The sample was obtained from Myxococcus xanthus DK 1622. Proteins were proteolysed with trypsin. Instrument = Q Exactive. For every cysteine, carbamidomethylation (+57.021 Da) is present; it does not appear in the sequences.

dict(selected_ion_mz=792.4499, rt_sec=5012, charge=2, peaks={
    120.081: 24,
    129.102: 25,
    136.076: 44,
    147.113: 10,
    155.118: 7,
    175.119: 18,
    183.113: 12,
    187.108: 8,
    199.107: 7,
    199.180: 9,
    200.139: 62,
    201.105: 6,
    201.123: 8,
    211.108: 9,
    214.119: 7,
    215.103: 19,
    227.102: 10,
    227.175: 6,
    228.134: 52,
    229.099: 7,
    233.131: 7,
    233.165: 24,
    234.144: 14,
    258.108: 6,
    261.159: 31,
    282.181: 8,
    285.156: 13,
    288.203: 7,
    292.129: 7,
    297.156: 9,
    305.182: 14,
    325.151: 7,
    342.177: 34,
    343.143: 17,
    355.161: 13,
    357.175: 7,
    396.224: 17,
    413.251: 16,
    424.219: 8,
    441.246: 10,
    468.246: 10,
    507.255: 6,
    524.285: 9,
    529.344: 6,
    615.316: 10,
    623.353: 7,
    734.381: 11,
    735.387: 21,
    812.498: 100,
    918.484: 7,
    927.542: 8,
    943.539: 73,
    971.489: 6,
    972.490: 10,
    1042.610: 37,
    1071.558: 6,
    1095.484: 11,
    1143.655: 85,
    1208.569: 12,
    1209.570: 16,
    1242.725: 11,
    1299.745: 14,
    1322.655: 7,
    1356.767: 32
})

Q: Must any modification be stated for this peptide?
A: None.

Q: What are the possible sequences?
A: NLGGVTVMPSVGLAIR (confidence 99%)

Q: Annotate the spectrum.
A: 175.119 y1+ +R, 288.203 y2+ +I, 529.344 y5+ +GLA, 812.498 y8+ +PSV, 943.539 y9+ +M, 1042.610 y10+ +V, 1143.655 y11+ +T, 1242.725 y12+ +V, 1299.745 y13+ +G, 1356.767 y14+ +G, 228.134 b2+ +NL, 285.156 b3+ +G, 342.177 b4+ +G, 441.246 b5+ +V, 211.108 b2-NH3+, 325.151 b4-NH3+, 424.219 b5-NH3+, 524.285 b6-H2O+, 623.353 b7-H2O+, 200.139 a2+, 413.251 a5+, 183.113 int VT-H2O, 187.108 int SV, 201.105 int MP-CO, 201.123 int VT, 214.119 int GGV, 229.099 int MP
Apparently also in the isolation window: VDVPMNPEQYQVEQVFYASK, charge 3, m/z 791.05; its peaks: 147.113 y1+, 215.103 b2+, 234.144 y2+, 305.182 y3+, 468.246 y4+, 615.316 y5+, 971.489 y8+